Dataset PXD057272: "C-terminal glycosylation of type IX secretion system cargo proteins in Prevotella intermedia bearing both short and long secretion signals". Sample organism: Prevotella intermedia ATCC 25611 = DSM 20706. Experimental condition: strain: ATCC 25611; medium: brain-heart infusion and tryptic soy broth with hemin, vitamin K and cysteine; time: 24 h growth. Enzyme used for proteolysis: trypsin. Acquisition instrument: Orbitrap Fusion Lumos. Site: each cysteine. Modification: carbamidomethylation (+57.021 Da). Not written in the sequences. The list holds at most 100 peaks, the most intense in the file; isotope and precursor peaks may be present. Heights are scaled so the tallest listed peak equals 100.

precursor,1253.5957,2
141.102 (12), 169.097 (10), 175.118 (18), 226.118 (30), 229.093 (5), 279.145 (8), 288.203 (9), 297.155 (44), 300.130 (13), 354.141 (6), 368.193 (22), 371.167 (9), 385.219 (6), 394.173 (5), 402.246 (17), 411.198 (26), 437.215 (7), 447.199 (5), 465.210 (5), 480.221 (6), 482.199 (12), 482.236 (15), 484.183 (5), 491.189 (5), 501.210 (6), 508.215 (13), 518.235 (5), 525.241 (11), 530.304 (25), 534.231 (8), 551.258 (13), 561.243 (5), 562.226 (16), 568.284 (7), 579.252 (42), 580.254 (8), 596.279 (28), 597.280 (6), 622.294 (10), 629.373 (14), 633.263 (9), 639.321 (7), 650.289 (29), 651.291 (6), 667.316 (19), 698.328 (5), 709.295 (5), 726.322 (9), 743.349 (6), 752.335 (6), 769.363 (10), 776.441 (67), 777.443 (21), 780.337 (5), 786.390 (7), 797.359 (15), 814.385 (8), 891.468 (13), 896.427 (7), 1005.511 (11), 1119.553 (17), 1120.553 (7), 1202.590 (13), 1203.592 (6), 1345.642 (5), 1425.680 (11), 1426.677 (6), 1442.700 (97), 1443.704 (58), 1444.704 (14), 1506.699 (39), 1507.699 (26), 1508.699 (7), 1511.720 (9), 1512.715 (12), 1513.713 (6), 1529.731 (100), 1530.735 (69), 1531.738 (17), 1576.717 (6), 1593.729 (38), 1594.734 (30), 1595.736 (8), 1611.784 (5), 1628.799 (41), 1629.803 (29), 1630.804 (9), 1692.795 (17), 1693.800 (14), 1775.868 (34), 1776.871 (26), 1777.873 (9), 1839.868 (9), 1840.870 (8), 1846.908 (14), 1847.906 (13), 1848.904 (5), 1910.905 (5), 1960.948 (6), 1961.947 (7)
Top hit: APQANNAFVSPE[Methyl]M[Oxidation]NNDFVQNLR
Match probability: 85%
Chemical formula: C107H164N32O36S
Calculated mass: 2505.1707 Da
Mass error: +2.5 ppm
Matched intensity: 86%
Backbone bonds with an ion: 18 of 21
Protein's organism: Prevotella intermedia
Neutral mass: 2505.177 Da
Fragment assignments: a2 = 141.102; b2 = 169.097; y1 = 175.118; int PQ = 226.118; int NN = 229.093; b3-H2O = 279.145; y2 = 288.203; b3 = 297.155; int ANN = 300.130; b4 = 368.193; int ANNA = 371.167; y3-NH3 = 385.219; y3 = 402.246; int PQAN = 411.198; int NNAF = 447.199; b5-NH3 = 465.210; b5 = 482.236; int NNDF = 491.189; int PQANN = 525.241; y4 = 530.304; a6 = 568.284; b6-NH3 = 579.252; b6-NH3 13C = 580.254; b6 = 596.279; b6 13C = 597.280; y5 = 629.373; a7 = 639.321; b7-NH3 = 650.289; b7-NH3 13C = 651.291; b7 = 667.316; y6 = 776.441; y6 13C = 777.443; a8 = 786.390; b8 = 814.385; y7 = 891.468; b9-NH3 = 896.427; y8 = 1005.511; y9 = 1119.553; y9 13C = 1120.553; y10-CH4SO = 1202.590; y10-CH4SO 13C = 1203.592; y11-CH4SO = 1345.642; y12-CH4SO = 1442.700; y12-CH4SO 13C = 1443.704; y12-CH4SO 13C2 = 1444.704; y12 = 1506.699; y12 13C = 1507.699; y12 13C2 = 1508.699; y13-CH4SO = 1529.731; y13-CH4SO 13C = 1530.735; y13-CH4SO 13C2 = 1531.738; y13-NH3 = 1576.717; y13 = 1593.729; y13 13C = 1594.734; y13 13C2 = 1595.736; y14-CH4SO = 1628.799; y14-CH4SO 13C = 1629.803; y14-CH4SO 13C2 = 1630.804; y14 = 1692.795; y14 13C = 1693.800; y15-CH4SO = 1775.868; y15-CH4SO 13C = 1776.871; y15-CH4SO 13C2 = 1777.873; y15 = 1839.868; y15 13C = 1840.870; y16-CH4SO = 1846.908; y16-CH4SO 13C = 1847.906; y16-CH4SO 13C2 = 1848.904; y16 = 1910.905; y17-CH4SO = 1960.948; y17-CH4SO 13C = 1961.947